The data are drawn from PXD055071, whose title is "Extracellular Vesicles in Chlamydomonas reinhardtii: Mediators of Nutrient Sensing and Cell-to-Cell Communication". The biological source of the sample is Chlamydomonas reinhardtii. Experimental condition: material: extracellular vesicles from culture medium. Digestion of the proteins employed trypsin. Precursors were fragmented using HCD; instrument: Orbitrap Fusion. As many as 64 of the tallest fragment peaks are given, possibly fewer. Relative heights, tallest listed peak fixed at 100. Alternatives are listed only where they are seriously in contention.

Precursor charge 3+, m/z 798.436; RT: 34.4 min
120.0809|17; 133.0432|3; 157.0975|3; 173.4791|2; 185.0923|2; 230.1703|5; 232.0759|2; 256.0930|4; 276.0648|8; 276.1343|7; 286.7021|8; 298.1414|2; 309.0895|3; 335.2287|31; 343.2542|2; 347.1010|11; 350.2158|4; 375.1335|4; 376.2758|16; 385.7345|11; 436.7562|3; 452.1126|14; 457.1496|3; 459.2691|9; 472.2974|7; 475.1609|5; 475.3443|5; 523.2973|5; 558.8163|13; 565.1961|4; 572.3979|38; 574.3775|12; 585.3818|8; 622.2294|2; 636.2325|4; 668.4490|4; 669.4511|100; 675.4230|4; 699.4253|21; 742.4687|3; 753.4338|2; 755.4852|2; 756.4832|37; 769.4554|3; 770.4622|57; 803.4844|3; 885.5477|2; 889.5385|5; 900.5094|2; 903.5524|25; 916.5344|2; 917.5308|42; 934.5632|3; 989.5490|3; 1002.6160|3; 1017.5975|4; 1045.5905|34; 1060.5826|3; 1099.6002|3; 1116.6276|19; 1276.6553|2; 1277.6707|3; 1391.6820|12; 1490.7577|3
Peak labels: y1 at 376.2758, y2 at 475.3443, y3 at 572.3979, y3^2+ at 286.7021, y4 at 669.4511, y4^2+ at 335.2287, y5 at 756.4832, y6 at 903.5524, y7 at 1002.6160, y9 at 1277.6707, b1 at 343.2542, b2 at 472.2974, b3 at 585.3818, b4 at 699.4253, b5 at 770.4622, b6 at 917.5308, b7 at 1045.5905, b8 at 1116.6276, b9 at 1276.6553, b10 at 1391.6820, b11 at 1490.7577, y6-18 at 885.5477, b5-17 at 753.4338, b6-17 at 900.5094, b8-17 at 1099.6002, a5 at 742.4687, a6 at 889.5385, a7 at 1017.5975, SP-28 internal at 157.0975, SP internal at 185.0923, AC[Carbamidomethyl] internal at 232.0759, C[Carbamidomethyl]D internal at 276.0648, FQ internal at 276.1343, AC[Carbamidomethyl]D internal at 347.1010, C[Carbamidomethyl]DV internal at 375.1335, QAC[Carbamidomethyl]D internal at 475.1609, Imm-F at 120.0809, Imm-C(cam) at 133.0432, intact tag at 230.1703
Proposed peptide: [TMT6plex]-IEINAFQAC[Carbamidomethyl]DVFSPPVK[TMT6plex]
Confidence in the match: 0.99
Alternative assignments: -
Monoisotopic mass: 2392.2866 Da; Share of listed intensity explained: 82%; Backbone bonds with an ion: 16 of 16; Species: Chlamydomonas reinhardtii; Precursor neutral mass: 2392.286 Da